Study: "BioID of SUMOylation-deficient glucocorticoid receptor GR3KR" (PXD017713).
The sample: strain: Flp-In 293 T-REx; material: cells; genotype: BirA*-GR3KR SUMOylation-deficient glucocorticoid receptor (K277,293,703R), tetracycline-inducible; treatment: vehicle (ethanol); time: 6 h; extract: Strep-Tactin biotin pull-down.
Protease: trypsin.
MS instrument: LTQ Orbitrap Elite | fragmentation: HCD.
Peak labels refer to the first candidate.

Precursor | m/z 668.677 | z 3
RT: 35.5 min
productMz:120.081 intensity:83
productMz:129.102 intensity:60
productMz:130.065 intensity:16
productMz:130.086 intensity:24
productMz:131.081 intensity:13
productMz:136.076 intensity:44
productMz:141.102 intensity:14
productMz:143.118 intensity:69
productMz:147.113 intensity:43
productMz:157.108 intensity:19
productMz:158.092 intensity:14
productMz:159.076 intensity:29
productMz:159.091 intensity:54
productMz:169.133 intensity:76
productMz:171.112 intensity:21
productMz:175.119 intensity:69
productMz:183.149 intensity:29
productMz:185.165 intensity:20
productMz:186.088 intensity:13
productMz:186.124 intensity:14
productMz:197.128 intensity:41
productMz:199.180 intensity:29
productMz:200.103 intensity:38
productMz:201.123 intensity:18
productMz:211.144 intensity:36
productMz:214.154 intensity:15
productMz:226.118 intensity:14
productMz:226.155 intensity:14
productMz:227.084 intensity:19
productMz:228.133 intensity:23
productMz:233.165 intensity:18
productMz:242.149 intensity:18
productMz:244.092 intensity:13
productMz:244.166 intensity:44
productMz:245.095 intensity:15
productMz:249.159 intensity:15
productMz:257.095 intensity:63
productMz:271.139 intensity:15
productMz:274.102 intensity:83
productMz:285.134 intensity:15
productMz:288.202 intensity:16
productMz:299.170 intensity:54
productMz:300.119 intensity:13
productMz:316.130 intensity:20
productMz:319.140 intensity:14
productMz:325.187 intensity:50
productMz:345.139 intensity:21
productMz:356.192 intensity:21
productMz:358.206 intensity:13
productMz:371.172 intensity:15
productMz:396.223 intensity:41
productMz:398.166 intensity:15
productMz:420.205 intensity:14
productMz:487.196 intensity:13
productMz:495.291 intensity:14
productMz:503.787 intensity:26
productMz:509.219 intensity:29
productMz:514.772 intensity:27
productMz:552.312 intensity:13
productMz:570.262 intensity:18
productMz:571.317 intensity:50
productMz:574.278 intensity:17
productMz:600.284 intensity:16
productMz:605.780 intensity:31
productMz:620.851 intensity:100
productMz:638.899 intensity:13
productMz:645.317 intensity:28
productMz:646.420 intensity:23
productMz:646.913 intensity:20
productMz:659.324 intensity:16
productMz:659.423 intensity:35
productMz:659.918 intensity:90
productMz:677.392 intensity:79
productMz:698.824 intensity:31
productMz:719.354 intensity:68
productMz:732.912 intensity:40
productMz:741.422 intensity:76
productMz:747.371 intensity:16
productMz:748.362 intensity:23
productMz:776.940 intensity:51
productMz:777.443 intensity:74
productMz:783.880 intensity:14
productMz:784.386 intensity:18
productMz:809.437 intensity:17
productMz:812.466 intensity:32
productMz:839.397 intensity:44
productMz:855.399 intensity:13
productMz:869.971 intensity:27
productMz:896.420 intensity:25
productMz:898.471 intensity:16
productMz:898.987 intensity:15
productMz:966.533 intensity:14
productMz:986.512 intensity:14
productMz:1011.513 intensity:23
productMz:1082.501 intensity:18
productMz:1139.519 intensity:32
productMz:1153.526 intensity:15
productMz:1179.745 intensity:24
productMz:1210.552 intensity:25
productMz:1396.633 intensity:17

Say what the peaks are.
147.11	y1
244.17	y2
358.21	y3
574.28	y5
645.32	y6
839.40	y7
420.21	y7²⁺
896.42	y8
1082.50	y9
1139.52	y10
570.26	y10²⁺
1210.55	y11
605.78	y11²⁺
1396.63	y12
698.82	y12²⁺
748.36	y13²⁺
783.88	y14²⁺
211.14	b2
129.10	y1-H2O
130.09	y1-NH3
226.16	y2-H2O
183.15	a2
299.17	int(VQA)
325.19	int(PVQ)
396.22	int(PVQA)
495.29	int(PVQAV)
159.09	W immonium
784.39	y14²⁺ iso1

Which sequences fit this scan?
IPVQAVWAGWGH[+57.0215]ASENPK (confidence 90%)

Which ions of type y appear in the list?
y1, y2, y3, y5, y6, y7, y8, y9, y10, y11, y12, y13 and y14.

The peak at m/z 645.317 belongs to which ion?
m/z 645.317 is y6: the last 6 residues (ASENPK), charge 1+.

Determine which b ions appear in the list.
b2.

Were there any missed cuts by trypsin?
Count: 0.